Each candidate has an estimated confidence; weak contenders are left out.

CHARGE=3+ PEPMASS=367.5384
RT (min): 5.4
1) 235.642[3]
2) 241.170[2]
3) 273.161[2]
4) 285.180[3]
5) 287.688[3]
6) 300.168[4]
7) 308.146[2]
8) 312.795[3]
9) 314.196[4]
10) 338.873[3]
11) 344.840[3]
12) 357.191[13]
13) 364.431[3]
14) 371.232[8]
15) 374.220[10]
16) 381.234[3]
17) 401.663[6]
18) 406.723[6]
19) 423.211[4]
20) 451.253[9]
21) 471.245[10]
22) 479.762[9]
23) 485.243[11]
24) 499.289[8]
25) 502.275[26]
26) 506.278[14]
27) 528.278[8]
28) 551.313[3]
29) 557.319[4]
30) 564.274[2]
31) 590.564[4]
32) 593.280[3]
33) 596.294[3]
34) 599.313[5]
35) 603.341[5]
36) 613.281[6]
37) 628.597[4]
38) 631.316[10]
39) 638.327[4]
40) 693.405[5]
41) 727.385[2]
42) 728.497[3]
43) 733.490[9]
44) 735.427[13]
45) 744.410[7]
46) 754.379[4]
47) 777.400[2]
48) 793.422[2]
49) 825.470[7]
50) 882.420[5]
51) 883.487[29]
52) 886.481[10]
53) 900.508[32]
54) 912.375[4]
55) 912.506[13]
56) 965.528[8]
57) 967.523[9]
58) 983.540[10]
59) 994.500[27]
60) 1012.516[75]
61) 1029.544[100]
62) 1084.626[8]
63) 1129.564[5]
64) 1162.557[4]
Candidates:
* AERLEQRQA	90%
* REALEQQRA	5%
Different peptides fit this precursor.
Modified residues: none | Chemical formula: C44H77N17O16 | Calculated monoisotopic mass: 1099.5734 Da | Mass error: +18.1 ppm | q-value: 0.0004 | Measured neutral mass: 1099.593 Da
Peaks accounted for for the leading candidate:
1) 235.642[3] [b4(2+)]
2) 241.170[2] [n/a]
3) 273.161[2] [n/a]
4) 285.180[3] [n/a]
5) 287.688[3] [n/a]
6) 300.168[4] [b5(2+)]
7) 308.146[2] [n/a]
8) 312.795[3] [n/a]
9) 314.196[4] [n/a]
10) 338.873[3] [n/a]
11) 344.840[3] [n/a]
12) 357.191[13] [b3]
13) 364.431[3] [n/a]
14) 371.232[8] [n/a]
15) 374.220[10] [y3]
16) 381.234[3] [n/a]
17) 401.663[6] [n/a]
18) 406.723[6] [n/a]
19) 423.211[4] [n/a]
20) 451.253[9] [n/a]
21) 471.245[10] [n/a]
22) 479.762[9] [n/a]
23) 485.243[11] [y4-NH3]
24) 499.289[8] [n/a]
25) 502.275[26] [y4]
26) 506.278[14] [b8(2+)]
27) 528.278[8] [internal-ERLE]
28) 551.313[3] [n/a]
29) 557.319[4] [n/a]
30) 564.274[2] [n/a]
31) 590.564[4] [n/a]
32) 593.280[3] [n/a]
33) 596.294[3] [n/a]
34) 599.313[5] [b5]
35) 603.341[5] [n/a]
36) 613.281[6] [n/a]
37) 628.597[4] [n/a]
38) 631.316[10] [y5]
39) 638.327[4] [n/a]
40) 693.405[5] [n/a]
41) 727.385[2] [b6]
42) 728.497[3] [n/a]
43) 733.490[9] [n/a]
44) 735.427[13] [n/a]
45) 744.410[7] [y6]
46) 754.379[4] [n/a]
47) 777.400[2] [n/a]
48) 793.422[2] [n/a]
49) 825.470[7] [n/a]
50) 882.420[5] [n/a]
51) 883.487[29] [b7]
52) 886.481[10] [n/a]
53) 900.508[32] [y7]
54) 912.375[4] [n/a]
55) 912.506[13] [n/a]
56) 965.528[8] [n/a]
57) 967.523[9] [n/a]
58) 983.540[10] [n/a]
59) 994.500[27] [b8-NH3]
60) 1012.516[75] [y8-NH3]
61) 1029.544[100] [y8]
62) 1084.626[8] [n/a]
63) 1129.564[5] [n/a]
64) 1162.557[4] [n/a]

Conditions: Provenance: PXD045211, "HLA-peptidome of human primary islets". Species sampled: Homo sapiens. Sample conditions: material: pancreatic islets; clinical group: non-diabetic donor; treatment: none (untreated); extract: HLA class I-bound peptides (W6/32 immunoprecipitation). Protease treatment was omitted before the peptides were measured. The data come from timsTOF SCP.